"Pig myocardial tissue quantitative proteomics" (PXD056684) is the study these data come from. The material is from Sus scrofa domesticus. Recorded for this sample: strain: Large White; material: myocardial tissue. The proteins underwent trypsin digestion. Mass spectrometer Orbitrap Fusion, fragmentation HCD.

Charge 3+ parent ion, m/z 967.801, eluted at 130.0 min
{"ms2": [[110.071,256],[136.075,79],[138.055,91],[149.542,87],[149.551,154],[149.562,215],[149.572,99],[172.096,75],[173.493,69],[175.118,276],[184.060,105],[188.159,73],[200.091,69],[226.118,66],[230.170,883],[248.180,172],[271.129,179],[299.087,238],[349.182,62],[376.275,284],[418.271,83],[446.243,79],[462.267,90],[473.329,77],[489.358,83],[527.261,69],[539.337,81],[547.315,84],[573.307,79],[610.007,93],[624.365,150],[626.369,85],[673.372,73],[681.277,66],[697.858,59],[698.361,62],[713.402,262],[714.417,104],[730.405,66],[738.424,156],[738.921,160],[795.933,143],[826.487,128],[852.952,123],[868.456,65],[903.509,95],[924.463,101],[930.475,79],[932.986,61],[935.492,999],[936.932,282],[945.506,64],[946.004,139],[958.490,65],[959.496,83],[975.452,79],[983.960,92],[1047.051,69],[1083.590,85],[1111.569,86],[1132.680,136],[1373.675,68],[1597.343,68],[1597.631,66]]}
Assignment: (+229.16)-TDLNHENLK(+100.02)GGDDLDPNYVLSSR
Confidence: 0.30
Measured neutral mass: 2900.381 Da
Labelled peaks:
* 175.118 = y1
* 349.182 = y3
* 462.267 = y4
* 935.492 = y8
* 446.243 = b2
* 673.372 = b4
* 527.261 = b7^2
* 697.858 = b9^2
* 983.960 = b15^2
* 975.452 = b15-NH3^2
* 110.071 = H immonium
* 136.075 = Y immonium
* 230.170 = tag ion
* 698.361 = b9^2+i